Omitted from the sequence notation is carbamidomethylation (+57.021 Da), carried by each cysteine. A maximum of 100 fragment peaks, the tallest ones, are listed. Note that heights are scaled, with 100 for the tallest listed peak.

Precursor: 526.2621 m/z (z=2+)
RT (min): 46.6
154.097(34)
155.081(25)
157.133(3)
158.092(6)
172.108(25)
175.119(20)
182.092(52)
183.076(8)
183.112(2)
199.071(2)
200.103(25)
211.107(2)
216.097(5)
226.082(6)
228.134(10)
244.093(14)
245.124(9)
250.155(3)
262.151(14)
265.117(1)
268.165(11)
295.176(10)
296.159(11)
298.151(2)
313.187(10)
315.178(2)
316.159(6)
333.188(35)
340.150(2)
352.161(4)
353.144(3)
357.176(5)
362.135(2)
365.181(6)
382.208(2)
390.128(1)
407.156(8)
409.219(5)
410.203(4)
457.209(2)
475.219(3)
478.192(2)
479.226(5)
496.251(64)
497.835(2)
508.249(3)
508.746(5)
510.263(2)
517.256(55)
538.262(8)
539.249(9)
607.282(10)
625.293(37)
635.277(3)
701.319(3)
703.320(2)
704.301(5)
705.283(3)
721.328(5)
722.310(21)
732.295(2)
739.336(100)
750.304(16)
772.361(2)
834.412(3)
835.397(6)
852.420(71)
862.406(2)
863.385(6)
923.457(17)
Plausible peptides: no peptide assigned
Neutral mass: 1050.510 Da

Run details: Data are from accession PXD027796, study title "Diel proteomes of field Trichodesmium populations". Field populations of the nitrogen-fixing cyanobacterium Trichodesmium were sampled over a diel cycle in the subtropical Atlantic to follow day-night oscillations of the proteome. Colonies were collected in biological triplicate at several time points, and the study asks how photosynthesis and nitrogen fixation can occur together during the day. Hand-picked colonies rinsed in filtered seawater, collected on 0.2 µm filters and flash frozen; SDS protein extraction, tube-gel trypsin digestion; 4 h C18 nanoLC gradient on a Q Exactive HF, MS1 m/z 380-1280, data-dependent acquisition. Experimental condition: organism: Trichodesmium; material: colonies of mixed morphology; setting: open ocean surface, subtropical Atlantic; extract: SDS protein extract, tryptic digest. Proteins were proteolysed with trypsin. Mass spectrometer: Q Exactive HF.